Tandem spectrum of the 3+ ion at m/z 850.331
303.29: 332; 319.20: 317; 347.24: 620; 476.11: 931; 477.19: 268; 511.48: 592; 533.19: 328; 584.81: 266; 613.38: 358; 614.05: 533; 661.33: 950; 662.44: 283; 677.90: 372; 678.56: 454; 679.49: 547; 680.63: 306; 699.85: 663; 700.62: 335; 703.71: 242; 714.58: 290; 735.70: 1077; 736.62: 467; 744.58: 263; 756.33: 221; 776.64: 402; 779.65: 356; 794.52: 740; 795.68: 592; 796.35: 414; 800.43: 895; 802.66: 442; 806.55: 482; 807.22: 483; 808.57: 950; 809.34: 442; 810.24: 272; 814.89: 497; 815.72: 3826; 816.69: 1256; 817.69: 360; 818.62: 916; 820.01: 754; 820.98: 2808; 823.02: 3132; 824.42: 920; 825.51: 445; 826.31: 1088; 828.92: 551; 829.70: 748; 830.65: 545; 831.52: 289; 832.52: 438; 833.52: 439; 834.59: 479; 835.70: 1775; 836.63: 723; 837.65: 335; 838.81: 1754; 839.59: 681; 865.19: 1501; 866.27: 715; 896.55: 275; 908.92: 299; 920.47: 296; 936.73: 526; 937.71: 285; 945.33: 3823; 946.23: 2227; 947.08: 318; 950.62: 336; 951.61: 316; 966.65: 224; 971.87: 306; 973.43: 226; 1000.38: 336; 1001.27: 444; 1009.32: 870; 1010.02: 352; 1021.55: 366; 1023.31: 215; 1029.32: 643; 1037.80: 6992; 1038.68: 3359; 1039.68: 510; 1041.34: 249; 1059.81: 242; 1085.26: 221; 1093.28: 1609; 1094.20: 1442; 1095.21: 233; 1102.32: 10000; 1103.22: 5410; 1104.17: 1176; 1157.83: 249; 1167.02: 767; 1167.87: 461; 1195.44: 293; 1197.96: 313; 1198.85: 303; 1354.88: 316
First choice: (cam)-C(cam)EEGQC(cam)VC(cam)DEGFAGVDC(cam)SEKR (possible, 55%); else C(cam)E(cam)EGQC(cam)VC(cam)DEGFAGVDC(cam)SEKR (unlikely, 30%)
Protein match: Tenascin (TNC, P24821) | Location: 356-376 | Taxon: Homo sapiens | Measured neutral mass: 2547.971 Da
Peak identities for the leading candidate: 303.29 y2, 476.11 b3, 477.19 b3 13C, 533.19 b4, 584.81 y10++, 613.38 y11++, 661.33 b5 or y5-H2O, 735.70 y13++, 800.43 b13++, 815.72 y14++, 865.19 y15++, 945.33 y16++, 1009.32 y17++, 1021.55 y9, 1037.80 y18++, 1093.28 y19-H2O++ or y19-NH3++, 1102.32 y19++, 1195.44 b9

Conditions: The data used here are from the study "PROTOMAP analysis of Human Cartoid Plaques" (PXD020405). The material is from Homo sapiens. The study compares the proteome of ruptured (ulcerated) regions of human carotid atherosclerotic plaques with stable plaque tissue from the same specimens, using the PROTOMAP approach. Sample conditions: material: carotid atherosclerotic plaque tissue; clinical group: carotid atherosclerosis; method: SDS-PAGE in-gel tryptic digest, label-free LC-MS/MS; fraction: gel band 1. Protease used: trypsin. Fragmentation type: CID. Fragments were measured at unit resolution, so match them within 0.5 m/z.